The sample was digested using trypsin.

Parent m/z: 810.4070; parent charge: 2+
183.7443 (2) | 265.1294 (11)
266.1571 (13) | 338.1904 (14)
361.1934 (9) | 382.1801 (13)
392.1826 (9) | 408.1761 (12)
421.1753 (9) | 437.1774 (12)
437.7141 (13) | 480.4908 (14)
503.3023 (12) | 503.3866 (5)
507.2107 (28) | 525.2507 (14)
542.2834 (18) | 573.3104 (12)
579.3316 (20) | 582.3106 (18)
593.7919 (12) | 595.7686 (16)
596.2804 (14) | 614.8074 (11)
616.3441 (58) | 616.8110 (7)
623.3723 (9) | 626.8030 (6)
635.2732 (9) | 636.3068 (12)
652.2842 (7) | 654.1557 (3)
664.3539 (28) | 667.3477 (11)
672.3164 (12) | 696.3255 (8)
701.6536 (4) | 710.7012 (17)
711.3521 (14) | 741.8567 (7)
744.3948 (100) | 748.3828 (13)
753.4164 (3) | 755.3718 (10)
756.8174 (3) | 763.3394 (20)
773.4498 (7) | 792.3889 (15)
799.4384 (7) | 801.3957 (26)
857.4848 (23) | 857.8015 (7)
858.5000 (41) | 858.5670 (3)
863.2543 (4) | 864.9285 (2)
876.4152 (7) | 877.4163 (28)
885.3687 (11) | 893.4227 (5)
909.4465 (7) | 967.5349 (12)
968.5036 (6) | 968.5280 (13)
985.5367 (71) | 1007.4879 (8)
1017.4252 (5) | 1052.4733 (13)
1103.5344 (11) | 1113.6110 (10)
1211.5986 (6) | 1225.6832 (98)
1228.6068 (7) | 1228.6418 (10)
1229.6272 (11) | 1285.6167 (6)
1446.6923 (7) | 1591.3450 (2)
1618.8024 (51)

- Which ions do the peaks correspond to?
  616.34 → y5
744.39 → y6 +Q
857.48 → y7 +I
985.54 → y8 +Q
1113.61 → y9 +Q
1228.64 → y10 +D
614.81 → y10^2+
664.35 → y11^2+ +V
392.18 → b3 +YEV
507.21 → b4 +D
635.27 → b5 +Q
763.34 → b6 +Q
876.42 → b7 +I
967.53 → y8-18
968.53 → y8-17
1211.60 → y10-17
801.40 → precursor-18^2+

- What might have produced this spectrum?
  - YEVDQQIQNIVDR, probability 0.99